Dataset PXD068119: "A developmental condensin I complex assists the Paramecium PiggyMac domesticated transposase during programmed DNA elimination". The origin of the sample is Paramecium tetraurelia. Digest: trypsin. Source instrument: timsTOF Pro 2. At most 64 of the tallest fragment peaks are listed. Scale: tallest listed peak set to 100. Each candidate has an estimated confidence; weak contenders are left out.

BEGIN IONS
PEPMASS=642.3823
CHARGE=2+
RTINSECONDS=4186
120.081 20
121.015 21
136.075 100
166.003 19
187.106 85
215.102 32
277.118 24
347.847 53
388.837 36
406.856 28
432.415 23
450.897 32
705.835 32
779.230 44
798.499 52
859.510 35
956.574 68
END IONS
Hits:
#1 DVISAPLISQIK | 0.90
Modifications: none
Monoisotopic mass: 1282.7497 Da
Precursor mass error: +0.3 ppm
Share of listed intensity explained: 34%
Backbone bonds with an ion: 3 of 11
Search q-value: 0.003
Protein: PCI domain-containing protein (GSPATT00005676001, A0BV63)
Protein positions: 269-280
Neutral mass: 1282.750 Da
Ion assignments:
- a2, 187.106
- b2, 215.102
- y7, 798.499
- y9, 956.574